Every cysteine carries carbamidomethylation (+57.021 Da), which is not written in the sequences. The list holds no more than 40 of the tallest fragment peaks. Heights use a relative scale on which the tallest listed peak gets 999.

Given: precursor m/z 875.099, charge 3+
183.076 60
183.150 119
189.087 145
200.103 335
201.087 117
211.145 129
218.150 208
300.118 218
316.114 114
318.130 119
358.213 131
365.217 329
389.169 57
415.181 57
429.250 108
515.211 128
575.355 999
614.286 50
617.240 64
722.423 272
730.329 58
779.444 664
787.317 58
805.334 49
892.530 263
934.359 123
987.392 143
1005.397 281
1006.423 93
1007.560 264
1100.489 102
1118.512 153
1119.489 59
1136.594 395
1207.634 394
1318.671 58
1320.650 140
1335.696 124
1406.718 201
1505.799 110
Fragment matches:
575.355: y5
779.444: y7
1136.594: y10
1207.634: y11
200.103: int AQ
365.217: y3
1005.397: b10
722.423: y6
1007.560: y9
892.530: y8
300.118: b3-18
218.150: y2
1406.718: y13
189.087: b2
987.392: b10-18
358.213: int FPL
211.145: int PL
1335.696: y12
934.359: b9
318.130: b3
183.150: int PL-28
201.087: int EA
316.114: int AED
1505.799: y14
429.250: int PLFA
183.076: int EA-18
1318.671: y12-17
787.317: b8-18
415.181: int DVEA
389.169: b4
Rank 1: STEASDDVEALVAQAEDIGFPLFAK 0.99
PTMs: none
Calculated monoisotopic mass: 2622.2701 Da
Matched intensity: 88%
Bond coverage: 17 of 24
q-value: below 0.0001
Neutral mass: 2622.275 Da
Residues whose order the peaks leave open: S1-T2, S5-E9, P21-L22, A24-K25

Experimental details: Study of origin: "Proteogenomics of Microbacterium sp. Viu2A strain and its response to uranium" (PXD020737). Organism(s): Microbacterium sp. Experimental condition: strain: Viu2A. Protein digestion was performed with trypsin. Acquired on Q Exactive HF.